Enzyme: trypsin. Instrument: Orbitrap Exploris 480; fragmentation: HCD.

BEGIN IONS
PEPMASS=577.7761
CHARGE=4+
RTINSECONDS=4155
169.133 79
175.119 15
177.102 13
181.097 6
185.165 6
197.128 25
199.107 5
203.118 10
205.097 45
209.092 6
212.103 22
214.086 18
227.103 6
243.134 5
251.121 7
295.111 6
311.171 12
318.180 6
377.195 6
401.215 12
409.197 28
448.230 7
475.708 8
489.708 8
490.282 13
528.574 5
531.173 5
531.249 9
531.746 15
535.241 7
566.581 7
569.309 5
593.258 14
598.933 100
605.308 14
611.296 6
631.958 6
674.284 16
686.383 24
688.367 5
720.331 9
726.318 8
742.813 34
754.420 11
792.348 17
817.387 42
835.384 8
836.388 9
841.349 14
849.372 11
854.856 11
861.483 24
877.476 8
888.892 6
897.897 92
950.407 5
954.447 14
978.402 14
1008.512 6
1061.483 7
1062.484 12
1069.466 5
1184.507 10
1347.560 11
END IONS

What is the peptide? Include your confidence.
FGLPVPNVHYDDHPN(deam)DIAMR - 99%

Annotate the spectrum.
y15+++ (598.933), y15++ (897.897), int(PV-CO) (169.133), b2 (205.097), y7 (817.387), y12++ (742.813), y7++ (409.197), int(PV) (197.128), int(PN) (212.103), y13++ (792.348), y11++ (674.284), y1 (175.119), y8 (954.447), y5 (605.308), a2 (177.102), y4 (490.282), int(VPN) (311.171), y11 (1347.560), y14++ (849.372), y10 (1184.507), y6 (720.331), int(PNVHYD) (726.318), y9++ (535.241), int(PNVH) (448.230), y14+++ (566.581), y15-H2O++ (888.892), b3 (318.180), y16+++ (631.958), int(PNVHY) (611.296), y3 (377.195), y9 (1069.466), y13+++ (528.574)

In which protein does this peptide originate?
Glucose-methanol-choline oxidoreductase (Pden_4710, A1BB77), residues 410 to 429.